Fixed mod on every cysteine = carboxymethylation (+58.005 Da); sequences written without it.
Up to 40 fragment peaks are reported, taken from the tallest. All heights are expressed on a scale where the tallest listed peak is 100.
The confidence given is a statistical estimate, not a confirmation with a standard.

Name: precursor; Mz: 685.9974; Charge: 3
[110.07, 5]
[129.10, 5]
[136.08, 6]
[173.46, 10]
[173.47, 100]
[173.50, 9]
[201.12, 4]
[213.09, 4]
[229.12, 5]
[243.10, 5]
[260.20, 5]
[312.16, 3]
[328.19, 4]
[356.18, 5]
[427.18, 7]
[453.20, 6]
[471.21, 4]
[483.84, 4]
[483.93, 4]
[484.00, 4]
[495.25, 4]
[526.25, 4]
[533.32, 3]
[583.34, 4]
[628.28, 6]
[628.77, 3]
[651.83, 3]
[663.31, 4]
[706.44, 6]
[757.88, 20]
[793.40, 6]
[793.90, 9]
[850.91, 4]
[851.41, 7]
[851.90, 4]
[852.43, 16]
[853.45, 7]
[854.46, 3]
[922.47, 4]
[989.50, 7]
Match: [+27.9949]-VDIDAPDVDVHGPDWHLK
P(correct): 80%
Other contenders: anything else (20%)
Measured neutral mass: 2054.970 Da
Ions assigned: 110.07 H immonium | 129.10 y(1)-H2O | 243.10 b(2) | 260.20 y(2) | 312.16 int PDV | 328.19 a(3) | 356.18 b(3) | 427.18 int PDVD | 453.20 b(4)-H2O | 471.21 b(4) | 495.25 y(8)++ | 526.25 int PDVDV | 583.34 y(4) | 651.83 y(11)++ | 663.31 int PDVDVH | 757.88 y(13)++ | 793.40 y(14)++ | 793.90 y(14)++ M+1 | 850.91 y(15)++ | 851.41 y(15)++ M+1 | 852.43 y(7) | 989.50 y(8)

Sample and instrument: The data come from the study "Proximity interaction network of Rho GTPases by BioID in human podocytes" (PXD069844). Material from Homo sapiens was analysed. The sample: material: immortalized podocytes, streptavidin pulldown. Enzyme: trypsin. The experiment used Orbitrap Fusion as its mass spectrometer.